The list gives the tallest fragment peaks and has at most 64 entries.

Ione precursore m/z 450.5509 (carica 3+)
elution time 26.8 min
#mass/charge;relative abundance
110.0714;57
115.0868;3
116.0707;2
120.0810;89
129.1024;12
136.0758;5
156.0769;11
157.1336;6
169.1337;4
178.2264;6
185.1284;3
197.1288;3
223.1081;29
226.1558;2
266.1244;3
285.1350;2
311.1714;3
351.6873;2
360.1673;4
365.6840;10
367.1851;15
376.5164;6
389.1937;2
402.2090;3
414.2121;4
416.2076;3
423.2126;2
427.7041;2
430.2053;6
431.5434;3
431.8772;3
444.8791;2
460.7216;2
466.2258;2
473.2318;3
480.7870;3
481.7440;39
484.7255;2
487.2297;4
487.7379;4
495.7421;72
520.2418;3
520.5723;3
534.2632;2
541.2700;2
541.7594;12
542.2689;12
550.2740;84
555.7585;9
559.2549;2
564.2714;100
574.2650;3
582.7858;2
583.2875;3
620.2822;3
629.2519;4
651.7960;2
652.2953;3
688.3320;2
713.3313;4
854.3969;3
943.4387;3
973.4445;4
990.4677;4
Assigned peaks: 223.1081 = y2 +FG | 360.1673 = y3 +H | 620.2822 = y5 +PY | 460.7216 = y8++ +SGR | 430.2053 = b4 | 574.2650 = b6 +SG | 365.6840 = b7++ +R | 414.2121 = b8++ +P | 990.4677 = b9 +Y | 495.7421 = b9++ | 564.2714 = b10++ +H | 713.3313 = b7-NH3 | 973.4445 = b9-NH3 | 487.2297 = b9-NH3++ | 555.7585 = b10-NH3++ | 402.2090 = a4 | 444.8791 = precursor-NH3+++ | 285.1350 = internal HF | 110.0714 = imm. H | 120.0810 = imm. F | 136.0758 = imm. Y
Proposed peptide: RSGESGRPYHFG (99%)
Mods: none; Calculated mass: 1348.6272 Da; Mass error: +2.7 ppm; Bond coverage: 6 of 11; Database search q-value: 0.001; From protein: Cupin type-1 domain-containing protein (LOC123452650, A0A8I7BA12); Position in protein: 67-78; Organism: Hordeum vulgare; Stretches of unproven order: R1-E4, S5-G6, F11-G12

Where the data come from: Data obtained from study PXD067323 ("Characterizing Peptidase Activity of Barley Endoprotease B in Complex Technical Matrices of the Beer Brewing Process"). Organisms in this study: Hordeum vulgare subsp. vulgare and Komagataella phaffii. The study characterises the cleavage specificity of recombinant barley endoprotease B, secreted by Komagataella phaffii, in four brewing matrices (raw barley, malt, wort and beer). Matrix extracts were incubated in triplicate with the enzyme or with water as a reference. Released peptides were analysed by peptidomics to derive cleavage motifs and gluten peptide hydrolysis. Proteolytic digestion was not part of the sample preparation. MS/MS on Orbitrap Fusion Lumos, fragmentation by HCD.